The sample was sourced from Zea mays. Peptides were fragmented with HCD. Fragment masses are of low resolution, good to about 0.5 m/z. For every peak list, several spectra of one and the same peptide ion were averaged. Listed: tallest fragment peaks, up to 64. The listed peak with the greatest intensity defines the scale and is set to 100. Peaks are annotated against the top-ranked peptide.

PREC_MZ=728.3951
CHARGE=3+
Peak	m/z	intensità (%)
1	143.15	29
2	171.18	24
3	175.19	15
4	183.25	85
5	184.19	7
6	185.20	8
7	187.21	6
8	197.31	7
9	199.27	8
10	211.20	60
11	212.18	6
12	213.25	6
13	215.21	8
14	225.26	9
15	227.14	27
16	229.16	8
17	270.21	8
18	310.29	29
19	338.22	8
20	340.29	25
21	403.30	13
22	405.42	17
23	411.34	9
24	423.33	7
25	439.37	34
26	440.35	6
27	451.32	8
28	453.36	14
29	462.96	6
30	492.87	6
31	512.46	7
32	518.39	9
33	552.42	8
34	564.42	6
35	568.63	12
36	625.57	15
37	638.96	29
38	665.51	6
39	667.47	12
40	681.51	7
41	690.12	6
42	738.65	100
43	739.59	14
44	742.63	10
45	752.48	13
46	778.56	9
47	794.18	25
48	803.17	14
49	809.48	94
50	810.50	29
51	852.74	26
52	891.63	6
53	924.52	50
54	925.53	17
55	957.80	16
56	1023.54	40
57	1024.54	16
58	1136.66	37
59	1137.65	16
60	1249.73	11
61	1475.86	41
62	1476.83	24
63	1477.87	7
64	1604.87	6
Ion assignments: a2 = 143.15, b2 = 171.18, y1 = 175.19, b3 = 270.21, y3 = 403.30, y7++ = 405.42, y8++ = 462.96, y13+++ = 492.87, y9++ = 512.46, y4 = 518.39, y10++ or y15+++ = 568.63, y11++ = 625.57, y17+++ = 638.96, y12++ = 690.12, y13++ = 738.65, y6 = 752.48, y14-H2O++ = 794.18, y14++ = 803.17, y7 = 809.48, y7 M+1 = 810.50, y15++ = 852.74, y8 = 924.52, y8 M+1 = 925.53, y17++ = 957.80, y9 = 1023.54, y9 M+1 = 1024.54, y10 = 1136.66, y10 M+1 = 1137.65, y11 = 1249.73, y13 = 1475.86, y13 M+1 = 1476.83, y14 = 1604.87
Best candidate: GLVPIVEPEILVDGPHDIDR, 99%
Modifications: none
Molecular formula: C98H159N25O31
Calculated monoisotopic mass: 2182.1634 Da
Intensity explained: 62%
From protein: Fructose-bisphosphate aldolase, cytoplasmic isozyme (P08440)
Residues: 177-196
Taxon: Zea mays